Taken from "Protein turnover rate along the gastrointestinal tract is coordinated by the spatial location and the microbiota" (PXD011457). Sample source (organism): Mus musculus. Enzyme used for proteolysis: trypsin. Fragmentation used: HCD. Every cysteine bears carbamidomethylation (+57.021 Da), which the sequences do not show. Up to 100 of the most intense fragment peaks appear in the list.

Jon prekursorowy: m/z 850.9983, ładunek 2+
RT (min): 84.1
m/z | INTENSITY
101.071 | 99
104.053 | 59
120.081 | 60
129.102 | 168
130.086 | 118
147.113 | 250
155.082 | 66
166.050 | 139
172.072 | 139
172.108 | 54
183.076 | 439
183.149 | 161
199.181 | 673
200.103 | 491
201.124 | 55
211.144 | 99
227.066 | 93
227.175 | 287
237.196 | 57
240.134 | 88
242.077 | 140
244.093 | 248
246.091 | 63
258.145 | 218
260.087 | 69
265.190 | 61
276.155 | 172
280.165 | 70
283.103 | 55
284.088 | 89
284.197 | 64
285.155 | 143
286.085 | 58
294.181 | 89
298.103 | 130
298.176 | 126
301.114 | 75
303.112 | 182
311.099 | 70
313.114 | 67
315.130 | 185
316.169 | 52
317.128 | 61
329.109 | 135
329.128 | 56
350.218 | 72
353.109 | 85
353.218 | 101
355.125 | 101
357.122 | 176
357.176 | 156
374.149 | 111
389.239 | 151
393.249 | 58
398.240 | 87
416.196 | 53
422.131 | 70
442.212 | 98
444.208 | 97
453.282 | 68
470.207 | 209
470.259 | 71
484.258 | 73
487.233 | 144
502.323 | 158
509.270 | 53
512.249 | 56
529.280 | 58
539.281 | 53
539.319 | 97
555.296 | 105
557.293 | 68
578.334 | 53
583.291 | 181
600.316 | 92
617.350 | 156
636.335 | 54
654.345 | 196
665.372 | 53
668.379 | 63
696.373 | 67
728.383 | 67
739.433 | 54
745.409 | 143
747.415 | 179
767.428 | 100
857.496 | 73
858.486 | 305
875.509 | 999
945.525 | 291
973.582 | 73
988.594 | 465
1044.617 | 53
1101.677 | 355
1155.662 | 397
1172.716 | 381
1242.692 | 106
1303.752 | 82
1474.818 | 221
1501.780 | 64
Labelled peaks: y(1) +K at 147.113; y(2) +F at 294.181; y(4) +SQ at 509.270; y(5) +R at 665.372; y(7) +PL at 875.509; y(8) +L at 988.594; y(9) +L at 1101.677; y(10) +A at 1172.716; y(11) +M at 1303.752; y(13) +GN at 1474.818; b(2) +LI at 227.175; b(3) +G at 284.197; b(4) +N at 398.240; b(5) +M at 529.280; b(6) +A at 600.316; y(1)-H2O at 129.102; y(1)-NH3 at 130.086; y(7)-H2O at 857.496; y(7)-NH3 at 858.486; b(5)-NH3 at 512.249; b(6)-NH3 at 583.291; b(7)-NH3 at 696.373; a(2) at 199.181; IGN internal at 285.155; GNM internal at 303.112; MAL internal at 316.169; NMA internal at 317.128; GNMA internal at 374.149; IGNM internal at 416.196; imm(Q) at 101.071; imm(M) at 104.053; imm(F) at 120.081
Assignment: LIGNMALLPLRSQFK (confident)
Mods: none | Molecular formula: C78H133N21O19S | Theoretical neutral mass: 1699.9807 Da | Share of listed intensity explained: 42% | Backbone bonds with an ion: 11 of 14 | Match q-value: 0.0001 | Taxon: Mus musculus | Residues the ladder does not order: P9-L10, S12-Q13